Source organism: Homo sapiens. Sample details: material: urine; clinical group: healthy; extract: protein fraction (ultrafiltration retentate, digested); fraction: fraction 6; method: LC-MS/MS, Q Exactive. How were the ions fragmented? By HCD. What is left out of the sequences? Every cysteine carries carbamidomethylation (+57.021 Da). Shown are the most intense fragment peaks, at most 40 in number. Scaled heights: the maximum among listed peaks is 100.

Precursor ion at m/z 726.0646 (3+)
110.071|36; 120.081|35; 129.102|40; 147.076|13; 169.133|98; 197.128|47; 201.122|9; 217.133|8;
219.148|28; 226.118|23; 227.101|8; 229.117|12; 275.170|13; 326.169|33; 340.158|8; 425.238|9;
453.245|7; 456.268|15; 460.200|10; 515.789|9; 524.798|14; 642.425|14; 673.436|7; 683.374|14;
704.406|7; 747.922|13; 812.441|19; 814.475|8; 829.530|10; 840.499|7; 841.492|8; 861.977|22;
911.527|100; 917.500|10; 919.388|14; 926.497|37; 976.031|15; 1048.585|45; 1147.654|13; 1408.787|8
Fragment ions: y5 = 642.425, y7 +GD = 814.475, y8 +P = 911.527, y8(2+) = 456.268, y9 +H = 1048.585, y9(2+) = 524.798, y10 +V = 1147.654, y12(2+) +FL = 704.406, y13(2+) +S = 747.922, y14(2+) +E = 812.441, y15(2+) +V = 861.977, y16(2+) +E = 926.497, y17(2+) +V = 976.031, y18(3+) +P = 683.374, b3 +GAP = 226.118, y9-H2O(2+) = 515.789, y16-H2O(2+) = 917.500, int(PV-CO) = 169.133, int(PV) = 197.128, int(VE-CO) = 201.122, int(VE) = 229.117, int(PVE) = 326.169, int(PVEV) = 425.238, immonium H = 110.071, immonium F = 120.081
Assignment: GAPVEVESFLVHPGDLLQLR
Confidence: 99%
Mods: none
Calculated mass: 2175.1688 Da
Mass error: +1.5 ppm
Protein's organism: Homo sapiens
Neutral mass: 2175.172 Da